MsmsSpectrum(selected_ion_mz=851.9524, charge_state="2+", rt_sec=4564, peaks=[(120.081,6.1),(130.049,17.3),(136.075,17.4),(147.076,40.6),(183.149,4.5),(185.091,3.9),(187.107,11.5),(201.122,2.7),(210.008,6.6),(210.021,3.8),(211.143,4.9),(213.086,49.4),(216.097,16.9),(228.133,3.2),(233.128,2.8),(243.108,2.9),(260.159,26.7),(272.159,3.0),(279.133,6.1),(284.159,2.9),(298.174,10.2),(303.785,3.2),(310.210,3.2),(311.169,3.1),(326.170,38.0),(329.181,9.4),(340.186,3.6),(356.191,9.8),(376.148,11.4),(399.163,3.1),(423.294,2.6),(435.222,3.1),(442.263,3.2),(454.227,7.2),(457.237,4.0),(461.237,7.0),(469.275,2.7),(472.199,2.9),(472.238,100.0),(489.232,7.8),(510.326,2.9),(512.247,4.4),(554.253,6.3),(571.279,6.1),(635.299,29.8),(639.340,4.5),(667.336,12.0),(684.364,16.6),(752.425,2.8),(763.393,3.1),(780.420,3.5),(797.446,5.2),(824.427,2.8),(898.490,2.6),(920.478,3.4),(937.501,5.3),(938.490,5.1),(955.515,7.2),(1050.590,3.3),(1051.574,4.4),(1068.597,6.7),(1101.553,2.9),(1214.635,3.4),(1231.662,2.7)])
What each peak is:
147.076	y1
260.159	y2
472.238	y4
635.299	y5
216.097	b2
329.181	b3
457.237	b4
571.279	b5
684.364	b6
797.446	b7
898.490	b8
955.515	b9
1068.597	b10
1231.662	b11
130.049	y1-NH3
454.227	y4-H2O
311.169	b3-H2O
554.253	b5-NH3
667.336	b6-NH3
780.420	b7-NH3
937.501	b9-H2O
938.490	b9-NH3
1050.590	b10-H2O
1051.574	b10-NH3
1214.635	b11-NH3
185.091	int(PD-CO)
213.086	int(PD)
228.133	int(NI)
243.108	int(QN)
272.159	int(LTG)
326.170	int(PDI)
356.191	int(NIQ)
376.148	int(YPD)
435.222	int(TGLY)
442.263	int(NILT)
469.275	int(IQNI)
489.232	int(LYPD)
136.075	Imm-Y
Peptide call: TNIQNILTGLYPDIQ (confidence 0.99)
Mods: none
Theoretical neutral mass: 1701.8938 Da
Precursor mass error: -2.1 ppm
Intensity explained: 81%
Bonds covered: 12 of 14
Cleavage: one end was not made by the enzyme

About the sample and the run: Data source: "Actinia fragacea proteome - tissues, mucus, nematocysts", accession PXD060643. Biological source: Actinia fragacea. Experimental condition: extract: SDT buffer protein extract, trypsin digest. Proteolysis: trypsin. MS2 spectra: HCD, acquired on Q Exactive HF.